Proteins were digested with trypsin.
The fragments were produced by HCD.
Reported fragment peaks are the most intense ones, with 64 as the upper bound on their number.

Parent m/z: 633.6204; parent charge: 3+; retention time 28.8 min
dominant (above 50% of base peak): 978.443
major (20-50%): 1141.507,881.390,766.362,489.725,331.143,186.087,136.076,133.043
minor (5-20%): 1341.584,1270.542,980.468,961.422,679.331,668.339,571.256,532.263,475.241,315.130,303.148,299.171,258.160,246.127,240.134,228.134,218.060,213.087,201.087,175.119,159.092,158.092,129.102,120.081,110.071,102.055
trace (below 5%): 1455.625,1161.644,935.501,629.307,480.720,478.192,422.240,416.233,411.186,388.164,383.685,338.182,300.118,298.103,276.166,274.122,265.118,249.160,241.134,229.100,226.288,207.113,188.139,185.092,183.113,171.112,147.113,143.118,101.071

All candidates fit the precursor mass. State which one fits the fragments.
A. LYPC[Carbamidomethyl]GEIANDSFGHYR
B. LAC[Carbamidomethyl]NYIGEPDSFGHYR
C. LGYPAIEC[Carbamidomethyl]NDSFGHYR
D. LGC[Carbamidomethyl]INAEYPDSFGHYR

Option: D; peptide: LGC[Carbamidomethyl]INAEYPDSFGHYR. Count of matched b and y ions: 8 for A, 10 for B, 9 for C and 18 for D.

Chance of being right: 99%
Fragment assignments: 102.055 is E immonium; 110.071 is H immonium; 120.081 is F immonium; 133.043 is C(cam) immonium; 136.076 is Y immonium; 143.118 is a2+; 158.092 is y1-NH3+; 171.112 is b2+; 175.119 is y1+; 185.092 is int. PD-CO; 186.087 is int. NA; 201.087 is int. AE; 213.087 is int. PD; 218.060 is int. GC[Carbamidomethyl]; 228.134 is int. IN; 246.127 is int. C[Carbamidomethyl]I-CO; 274.122 is int. C[Carbamidomethyl]I; 299.171 is int. INA; 300.118 is int. PDS; 303.148 is a3+; 315.130 is int. NAE; 331.143 is b3+; 338.182 is y2+; 383.685 is y6++; 388.164 is int. C[Carbamidomethyl]IN; 475.241 is y3+; 478.192 is int. NAEY; 480.720 is y8-H2O++; 489.725 is y8++; 532.263 is y4+; 571.256 is y9++; 629.307 is b6+; 679.331 is y5+; 766.362 is y6+; 881.390 is y7+; 961.422 is y8-NH3+; 978.443 is y8+; 1141.507 is y9+; 1270.542 is y10+; 1341.584 is y11+; 1455.625 is y12+